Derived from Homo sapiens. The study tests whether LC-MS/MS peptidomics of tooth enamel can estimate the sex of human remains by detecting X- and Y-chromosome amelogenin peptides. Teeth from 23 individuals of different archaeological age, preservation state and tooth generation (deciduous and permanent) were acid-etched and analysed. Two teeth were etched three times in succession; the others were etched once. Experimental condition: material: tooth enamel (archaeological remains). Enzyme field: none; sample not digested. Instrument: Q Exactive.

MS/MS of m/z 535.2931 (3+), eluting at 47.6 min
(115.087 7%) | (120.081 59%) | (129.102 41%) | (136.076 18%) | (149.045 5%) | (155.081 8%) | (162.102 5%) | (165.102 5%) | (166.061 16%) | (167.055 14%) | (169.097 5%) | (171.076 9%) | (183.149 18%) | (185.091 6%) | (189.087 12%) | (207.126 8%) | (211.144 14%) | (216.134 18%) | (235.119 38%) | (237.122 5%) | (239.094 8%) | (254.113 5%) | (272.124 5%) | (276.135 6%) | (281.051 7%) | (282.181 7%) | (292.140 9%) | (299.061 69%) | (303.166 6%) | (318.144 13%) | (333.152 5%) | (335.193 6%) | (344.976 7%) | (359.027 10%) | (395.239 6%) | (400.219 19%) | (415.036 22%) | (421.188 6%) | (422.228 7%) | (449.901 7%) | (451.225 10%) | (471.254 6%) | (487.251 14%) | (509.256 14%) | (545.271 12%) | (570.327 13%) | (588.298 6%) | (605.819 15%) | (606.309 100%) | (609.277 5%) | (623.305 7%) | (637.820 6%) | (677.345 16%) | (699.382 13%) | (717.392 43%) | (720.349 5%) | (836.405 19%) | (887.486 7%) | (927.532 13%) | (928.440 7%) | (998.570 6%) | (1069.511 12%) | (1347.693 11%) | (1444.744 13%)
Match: TKGPSVFPLAPSSKST - very strong, 98%
Modifications: none
Error: -2.6 ppm
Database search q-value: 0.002
Observed mass: 1602.857 Da
Fragment ions: 335.193 = y3, 422.228 = y4, 509.256 = y5, 606.309 = y6, 677.345 = y7, 887.486 = y9, 471.254 = b5, 570.327 = b6, 717.392 = b7, 927.532 = b9, 998.570 = b10, 699.382 = b14²⁺, 189.087 = y2-H2O, 588.298 = y6-H2O, 254.113 = internal PSS-H2O, 272.124 = internal PSS, 282.181 = internal PLA, 303.166 = internal SSK, 400.219 = internal PSSK, 487.251 = internal PSSKS, 120.081 = imm. F